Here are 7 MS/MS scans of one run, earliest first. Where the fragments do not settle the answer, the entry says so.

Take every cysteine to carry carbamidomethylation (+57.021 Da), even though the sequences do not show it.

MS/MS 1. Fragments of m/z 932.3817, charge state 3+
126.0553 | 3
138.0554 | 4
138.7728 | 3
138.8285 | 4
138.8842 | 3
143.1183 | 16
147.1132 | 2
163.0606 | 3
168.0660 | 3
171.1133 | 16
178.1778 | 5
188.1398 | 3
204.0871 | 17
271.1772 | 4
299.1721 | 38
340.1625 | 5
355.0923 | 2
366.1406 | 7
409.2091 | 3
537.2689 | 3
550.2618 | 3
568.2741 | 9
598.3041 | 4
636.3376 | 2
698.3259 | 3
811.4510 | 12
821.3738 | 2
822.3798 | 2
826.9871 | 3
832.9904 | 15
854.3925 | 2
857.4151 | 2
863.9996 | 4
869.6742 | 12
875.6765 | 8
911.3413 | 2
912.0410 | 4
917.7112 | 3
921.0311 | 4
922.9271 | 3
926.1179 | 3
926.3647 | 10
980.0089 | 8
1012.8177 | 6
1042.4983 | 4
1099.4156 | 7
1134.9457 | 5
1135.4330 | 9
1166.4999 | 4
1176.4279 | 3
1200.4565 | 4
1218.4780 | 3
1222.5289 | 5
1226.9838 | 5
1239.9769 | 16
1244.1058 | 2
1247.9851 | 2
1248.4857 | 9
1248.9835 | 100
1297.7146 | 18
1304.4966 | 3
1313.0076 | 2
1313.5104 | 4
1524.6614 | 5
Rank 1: GLQPMAFNDGFYYEDKDDVQFDK + an iron(III) ion in place of three protons (+52.911 Da) (site open), 40%
Neutral mass: 2794.123 Da
Fragment matches: {"147.1132": "y1+", "409.2091": "y3+", "537.2689": "y4+", "636.3376": "y5+", "911.3413": "y14++", "1099.4156": "y17++", "1134.9457": "y18++", "1200.4565": "y19++", "1248.9835": "y20++", "832.9904": "y20+++", "1313.0076": "y21++", "875.6765": "y21+++", "171.1133": "b2+", "299.1721": "b3+", "598.3041": "b6+", "1239.9769": "y20-H2O++", "1304.4966": "y21-NH3++", "143.1183": "a2+", "271.1772": "a3+", "1313.5104": "y21++ 13C"}

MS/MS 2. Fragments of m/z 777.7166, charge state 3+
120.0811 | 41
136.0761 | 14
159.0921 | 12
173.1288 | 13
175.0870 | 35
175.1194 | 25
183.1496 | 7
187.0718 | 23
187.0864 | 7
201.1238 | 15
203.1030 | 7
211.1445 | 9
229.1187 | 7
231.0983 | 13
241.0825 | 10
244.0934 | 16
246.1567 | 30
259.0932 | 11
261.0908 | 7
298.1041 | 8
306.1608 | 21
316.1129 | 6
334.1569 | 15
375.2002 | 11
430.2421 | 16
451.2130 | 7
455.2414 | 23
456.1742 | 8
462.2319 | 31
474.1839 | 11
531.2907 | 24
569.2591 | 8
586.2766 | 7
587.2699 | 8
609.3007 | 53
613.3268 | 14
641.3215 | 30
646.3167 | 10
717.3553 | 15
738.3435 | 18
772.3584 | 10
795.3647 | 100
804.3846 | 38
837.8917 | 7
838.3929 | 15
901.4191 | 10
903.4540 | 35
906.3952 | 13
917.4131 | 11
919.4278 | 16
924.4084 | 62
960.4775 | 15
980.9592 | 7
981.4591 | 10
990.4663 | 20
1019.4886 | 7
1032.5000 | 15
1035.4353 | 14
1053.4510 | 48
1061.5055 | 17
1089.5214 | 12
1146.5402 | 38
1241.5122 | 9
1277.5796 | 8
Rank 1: TEGADIPIIGGM(+15.99)VAAW(+15.99)ADTPSAR, 90%
Elemental formula: C100H159N27O35S; Neutral mass: 2330.128 Da
Fragment matches: {"175.1194": "y1+", "246.1567": "y2+", "430.2421": "y4+", "531.2907": "y5+", "646.3167": "y6+", "717.3553": "y7+", "919.4278": "y8+", "990.4663": "y9+", "1061.5055": "y10+", "231.0983": "b2+", "474.1839": "b5+", "587.2699": "b6+", "901.4191": "y8-H2O+", "451.2130": "y8-H2O++", "456.1742": "b5-H2O+", "569.2591": "b6-H2O+", "203.1030": "a2+", "244.0934": "internal-GAD", "159.0921": "immonium W"}

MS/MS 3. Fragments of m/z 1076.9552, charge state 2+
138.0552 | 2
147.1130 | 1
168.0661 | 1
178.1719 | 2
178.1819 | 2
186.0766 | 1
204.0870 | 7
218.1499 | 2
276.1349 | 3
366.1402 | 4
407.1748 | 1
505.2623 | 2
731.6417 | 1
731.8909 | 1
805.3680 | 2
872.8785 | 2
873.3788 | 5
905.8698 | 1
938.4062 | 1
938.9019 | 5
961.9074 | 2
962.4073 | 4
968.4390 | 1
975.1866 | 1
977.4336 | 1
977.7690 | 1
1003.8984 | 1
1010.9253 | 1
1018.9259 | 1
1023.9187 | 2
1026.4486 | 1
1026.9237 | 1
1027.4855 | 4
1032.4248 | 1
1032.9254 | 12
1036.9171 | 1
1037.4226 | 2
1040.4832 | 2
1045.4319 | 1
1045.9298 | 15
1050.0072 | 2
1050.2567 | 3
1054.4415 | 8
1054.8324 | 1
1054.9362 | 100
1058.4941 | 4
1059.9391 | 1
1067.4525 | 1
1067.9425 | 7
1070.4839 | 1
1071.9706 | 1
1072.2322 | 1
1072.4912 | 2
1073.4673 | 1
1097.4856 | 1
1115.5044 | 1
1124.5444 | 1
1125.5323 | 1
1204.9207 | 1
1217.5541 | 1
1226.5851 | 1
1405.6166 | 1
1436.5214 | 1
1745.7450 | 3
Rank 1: TEIFNIGLDEYANDATDAK + an iron(III) ion in place of three protons (+52.911 Da) (site open), 40%
Neutral mass: 2151.896 Da
Fragment matches: {"147.1130": "y1+", "218.1499": "y2+", "505.2623": "y5+", "805.3680": "y8+", "968.4390": "y9+", "1097.4856": "y10+", "961.9074": "y17++", "1067.9425": "p-H2O++"}

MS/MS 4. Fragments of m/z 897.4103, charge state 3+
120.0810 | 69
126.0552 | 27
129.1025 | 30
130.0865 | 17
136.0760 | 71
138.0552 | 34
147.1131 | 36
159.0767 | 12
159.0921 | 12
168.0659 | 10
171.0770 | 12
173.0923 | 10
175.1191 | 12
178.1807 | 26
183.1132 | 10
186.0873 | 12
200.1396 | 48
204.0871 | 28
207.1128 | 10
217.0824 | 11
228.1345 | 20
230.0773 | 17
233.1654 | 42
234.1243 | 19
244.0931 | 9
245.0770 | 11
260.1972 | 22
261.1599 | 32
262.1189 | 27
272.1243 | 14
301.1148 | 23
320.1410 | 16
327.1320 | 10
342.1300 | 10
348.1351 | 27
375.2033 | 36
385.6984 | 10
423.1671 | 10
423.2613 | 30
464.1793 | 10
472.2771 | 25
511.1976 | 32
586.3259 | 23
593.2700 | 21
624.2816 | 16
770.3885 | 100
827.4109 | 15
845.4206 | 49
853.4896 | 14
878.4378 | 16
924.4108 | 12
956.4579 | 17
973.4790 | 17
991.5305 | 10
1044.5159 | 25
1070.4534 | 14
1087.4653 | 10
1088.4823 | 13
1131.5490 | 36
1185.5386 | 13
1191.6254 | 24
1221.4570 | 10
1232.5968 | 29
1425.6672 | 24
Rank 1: IFNFGTDEYANDATSAQGW(+15.99)YYLK, 75%
Neutral mass: 2689.209 Da
Fragment matches: {"147.1131": "y1+", "260.1972": "y2+", "423.2613": "y3+", "586.3259": "y4+", "845.4206": "y6+", "973.4790": "y7+", "1044.5159": "y8+", "1131.5490": "y9+", "1232.5968": "y10+", "261.1599": "b2+", "375.2033": "b3+", "924.4108": "b8+", "1087.4653": "b9+", "129.1025": "y1-H2O+", "130.0865": "y1-NH3+", "956.4579": "y7-NH3+", "1070.4534": "b9-NH3+", "233.1654": "a2+", "159.0767": "internal-GT", "173.0923": "internal-AT", "186.0873": "internal-AN", "217.0824": "internal-TD", "230.0773": "internal-ND", "234.1243": "internal-FN-CO", "245.0770": "internal-DE", "262.1189": "internal-FN", "301.1148": "internal-AND", "327.1320": "internal-YY", "423.1671": "internal-GW(+15.99)Y", "464.1793": "internal-YAND", "120.0810": "immonium F", "136.0760": "immonium Y", "159.0921": "immonium W"}

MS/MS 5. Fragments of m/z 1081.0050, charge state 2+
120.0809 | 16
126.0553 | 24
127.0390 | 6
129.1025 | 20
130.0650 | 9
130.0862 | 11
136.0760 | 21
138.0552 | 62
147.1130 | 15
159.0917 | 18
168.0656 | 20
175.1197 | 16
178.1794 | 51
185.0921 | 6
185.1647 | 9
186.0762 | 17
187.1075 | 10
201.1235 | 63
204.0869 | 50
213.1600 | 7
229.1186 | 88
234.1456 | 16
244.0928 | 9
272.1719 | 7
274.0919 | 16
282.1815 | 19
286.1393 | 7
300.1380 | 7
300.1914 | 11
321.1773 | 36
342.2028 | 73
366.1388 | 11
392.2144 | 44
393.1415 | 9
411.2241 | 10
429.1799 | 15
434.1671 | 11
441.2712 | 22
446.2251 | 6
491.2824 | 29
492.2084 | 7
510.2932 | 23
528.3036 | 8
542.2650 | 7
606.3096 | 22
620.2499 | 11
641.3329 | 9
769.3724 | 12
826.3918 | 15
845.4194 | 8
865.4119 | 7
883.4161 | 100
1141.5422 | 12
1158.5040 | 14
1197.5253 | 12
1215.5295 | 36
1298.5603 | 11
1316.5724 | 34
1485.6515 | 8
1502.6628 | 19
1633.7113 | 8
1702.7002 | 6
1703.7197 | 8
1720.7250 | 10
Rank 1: DIIVSMWTGGW(+31.99)GGYDVASSK, 90%
Elemental formula: C96H141N23O32S; Neutral mass: 2159.995 Da
Fragment matches: {"147.1130": "y1+", "234.1456": "y2+", "321.1773": "y3+", "392.2144": "y4+", "491.2824": "y5+", "606.3096": "y6+", "769.3724": "y7+", "826.3918": "y8+", "883.4161": "y9+", "1158.5040": "y11+", "1215.5295": "y12+", "1316.5724": "y13+", "1502.6628": "y14+", "1633.7113": "y15+", "1720.7250": "y16+", "229.1186": "b2+", "342.2028": "b3+", "441.2712": "b4+", "528.3036": "b5+", "845.4194": "b7+", "129.1025": "y1-H2O+", "130.0862": "y1-NH3+", "865.4119": "y9-H2O+", "1197.5253": "y12-H2O+", "1298.5603": "y13-H2O+", "510.2932": "b5-H2O+", "641.3329": "b6-H2O+", "201.1235": "a2+", "185.1647": "internal-IV-CO", "187.1075": "internal-VS", "213.1600": "internal-IV", "282.1815": "internal-IVS-H2O", "286.1393": "internal-DVA", "300.1914": "internal-IVS", "393.1415": "internal-GGYD", "434.1671": "internal-TGGW(+31.99)", "136.0760": "immonium Y", "159.0917": "immonium W"}

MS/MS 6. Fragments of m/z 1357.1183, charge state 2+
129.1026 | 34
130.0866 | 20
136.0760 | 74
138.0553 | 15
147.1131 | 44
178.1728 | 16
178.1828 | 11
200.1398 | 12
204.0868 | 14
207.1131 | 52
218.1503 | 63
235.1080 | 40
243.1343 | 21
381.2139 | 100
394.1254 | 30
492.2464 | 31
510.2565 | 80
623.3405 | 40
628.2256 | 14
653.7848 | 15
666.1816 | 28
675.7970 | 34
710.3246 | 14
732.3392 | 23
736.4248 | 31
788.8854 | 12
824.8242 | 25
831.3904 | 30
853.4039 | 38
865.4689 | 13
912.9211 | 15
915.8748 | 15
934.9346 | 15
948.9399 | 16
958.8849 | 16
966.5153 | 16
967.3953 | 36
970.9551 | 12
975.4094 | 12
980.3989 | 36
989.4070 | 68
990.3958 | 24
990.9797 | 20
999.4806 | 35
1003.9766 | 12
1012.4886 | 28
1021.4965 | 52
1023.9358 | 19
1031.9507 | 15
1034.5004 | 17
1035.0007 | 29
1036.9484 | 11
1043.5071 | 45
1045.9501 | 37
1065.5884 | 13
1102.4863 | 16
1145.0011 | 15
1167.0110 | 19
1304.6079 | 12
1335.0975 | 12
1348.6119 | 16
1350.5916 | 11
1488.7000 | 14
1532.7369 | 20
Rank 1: AYYDDPNGTALTQAEVTELIEYAK, carrying a calcium ion in place of two protons (+37.947 Da) at an undetermined site, 90%
Neutral mass: 2712.222 Da
Fragment matches: {"147.1131": "y1+", "218.1503": "y2+", "381.2139": "y3+", "510.2565": "y4+", "623.3405": "y5+", "736.4248": "y6+", "865.4689": "y7+", "966.5153": "y8+", "1065.5884": "y9+", "1043.5071": "y19++", "235.1080": "b2+", "628.2256": "b5+", "129.1026": "y1-H2O+", "130.0866": "y1-NH3+", "200.1398": "y2-H2O+", "492.2464": "y4-H2O+", "1034.5004": "y19-H2O++", "1035.0007": "y19-NH3++", "207.1131": "a2+", "1348.6119": "p-NH3++", "243.1343": "internal-EL", "394.1254": "internal-YDD", "136.0760": "immonium Y"}

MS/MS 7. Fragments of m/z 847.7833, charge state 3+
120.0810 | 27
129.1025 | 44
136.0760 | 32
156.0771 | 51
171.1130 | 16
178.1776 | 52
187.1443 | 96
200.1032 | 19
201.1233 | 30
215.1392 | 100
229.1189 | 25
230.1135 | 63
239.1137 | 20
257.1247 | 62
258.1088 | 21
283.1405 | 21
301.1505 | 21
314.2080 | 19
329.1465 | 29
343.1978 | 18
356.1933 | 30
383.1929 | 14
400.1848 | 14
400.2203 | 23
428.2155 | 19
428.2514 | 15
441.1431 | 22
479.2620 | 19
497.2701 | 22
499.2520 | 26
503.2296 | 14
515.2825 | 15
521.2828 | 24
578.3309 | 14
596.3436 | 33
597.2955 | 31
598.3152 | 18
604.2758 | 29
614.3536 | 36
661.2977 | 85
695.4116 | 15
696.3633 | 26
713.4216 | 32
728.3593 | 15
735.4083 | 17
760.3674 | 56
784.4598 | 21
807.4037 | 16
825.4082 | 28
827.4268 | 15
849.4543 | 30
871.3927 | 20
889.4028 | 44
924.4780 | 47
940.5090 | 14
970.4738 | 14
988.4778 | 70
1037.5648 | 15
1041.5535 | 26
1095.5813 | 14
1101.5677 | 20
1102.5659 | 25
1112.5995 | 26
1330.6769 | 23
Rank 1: TLVNSVVAQEAVTQIVEVGTM(+15.99)VTH, 99%
Elemental formula: C109H185N29O38S; Neutral mass: 2540.328 Da
Fragment matches: {"156.0771": "y1+", "257.1247": "y2+", "356.1933": "y3+", "503.2296": "y4+", "604.2758": "y5+", "661.2977": "y6+", "760.3674": "y7+", "889.4028": "y8+", "988.4778": "y9+", "1101.5677": "y10+", "1330.6769": "y12+", "215.1392": "b2+", "314.2080": "b3+", "428.2514": "b4+", "515.2825": "b5+", "614.3536": "b6+", "713.4216": "b7+", "784.4598": "b8+", "1041.5535": "b10+", "1112.5995": "b11+", "239.1137": "y2-H2O+", "825.4082": "y8-CH4SO+", "871.3927": "y8-H2O+", "924.4780": "y9-CH4SO+", "970.4738": "y9-H2O+", "1037.5648": "y10-CH4SO+", "497.2701": "b5-H2O+", "596.3436": "b6-H2O+", "695.4116": "b7-H2O+", "187.1443": "a2+", "171.1130": "internal-VA", "200.1032": "internal-AQ", "201.1233": "internal-VT", "229.1189": "internal-VE", "230.1135": "internal-TQ", "258.1088": "internal-QE", "283.1405": "internal-VNS-H2O", "301.1505": "internal-VNS", "329.1465": "internal-AQE", "343.1978": "internal-TQI", "400.1848": "internal-AQEA", "400.2203": "internal-VNSV", "428.2155": "internal-VAQE", "1102.5659": "y10+ 13C"}

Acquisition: The sample was digested using trypsin. Peptides were fragmented with HCD and the spectra were recorded on Orbitrap Fusion Lumos.